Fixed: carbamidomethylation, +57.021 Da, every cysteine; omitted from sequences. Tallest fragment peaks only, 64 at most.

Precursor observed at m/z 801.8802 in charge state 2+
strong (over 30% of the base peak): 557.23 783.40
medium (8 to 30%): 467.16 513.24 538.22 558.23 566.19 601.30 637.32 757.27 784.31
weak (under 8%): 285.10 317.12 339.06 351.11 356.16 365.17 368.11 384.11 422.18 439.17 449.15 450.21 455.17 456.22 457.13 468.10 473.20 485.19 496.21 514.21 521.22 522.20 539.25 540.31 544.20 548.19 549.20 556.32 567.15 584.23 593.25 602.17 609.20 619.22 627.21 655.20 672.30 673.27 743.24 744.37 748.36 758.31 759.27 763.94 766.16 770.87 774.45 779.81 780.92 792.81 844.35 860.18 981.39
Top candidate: TQM[Dioxidation]SAAHTPEQITR [less likely]
Measured neutral mass: 1601.746 Da
Assigned peaks:
a3	365.17
y6	743.24
y6 M+1	744.37
y7	844.35
b8	860.18
y8	981.39

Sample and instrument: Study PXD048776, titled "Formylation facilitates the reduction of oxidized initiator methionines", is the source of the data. The biological source of the sample is Escherichia coli. The protein sample was treated with trypsin for digestion. Acquired with CID fragmentation. Fragments were measured at unit resolution, so match them within 0.5 m/z.